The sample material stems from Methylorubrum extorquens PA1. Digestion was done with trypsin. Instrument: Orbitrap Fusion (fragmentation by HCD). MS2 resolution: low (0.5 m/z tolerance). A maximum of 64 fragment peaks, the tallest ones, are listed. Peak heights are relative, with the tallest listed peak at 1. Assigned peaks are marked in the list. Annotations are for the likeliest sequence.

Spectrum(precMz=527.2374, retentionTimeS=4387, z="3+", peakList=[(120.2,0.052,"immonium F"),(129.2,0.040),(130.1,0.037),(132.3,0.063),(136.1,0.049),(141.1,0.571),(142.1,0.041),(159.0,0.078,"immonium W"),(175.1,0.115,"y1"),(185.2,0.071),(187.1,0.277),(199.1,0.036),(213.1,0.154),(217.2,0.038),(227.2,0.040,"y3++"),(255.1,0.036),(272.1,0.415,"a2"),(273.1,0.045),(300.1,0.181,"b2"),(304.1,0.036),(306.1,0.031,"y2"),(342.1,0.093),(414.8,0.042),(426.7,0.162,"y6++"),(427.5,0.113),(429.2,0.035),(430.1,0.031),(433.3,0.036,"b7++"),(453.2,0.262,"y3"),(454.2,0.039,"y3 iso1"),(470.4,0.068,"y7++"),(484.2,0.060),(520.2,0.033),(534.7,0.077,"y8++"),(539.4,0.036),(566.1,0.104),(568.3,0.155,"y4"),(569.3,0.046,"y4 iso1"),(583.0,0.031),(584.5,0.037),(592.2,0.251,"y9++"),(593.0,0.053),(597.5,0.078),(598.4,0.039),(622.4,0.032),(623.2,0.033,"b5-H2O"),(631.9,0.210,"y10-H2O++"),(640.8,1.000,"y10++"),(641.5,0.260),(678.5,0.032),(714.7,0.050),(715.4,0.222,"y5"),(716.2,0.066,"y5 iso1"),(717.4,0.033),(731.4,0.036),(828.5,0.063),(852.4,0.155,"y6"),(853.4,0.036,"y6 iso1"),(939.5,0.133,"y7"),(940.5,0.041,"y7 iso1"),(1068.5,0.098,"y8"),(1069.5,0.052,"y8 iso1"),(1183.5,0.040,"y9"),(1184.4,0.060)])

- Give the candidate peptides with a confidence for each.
  LWPDESHFDFMR (high)

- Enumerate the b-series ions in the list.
  b2 and b7.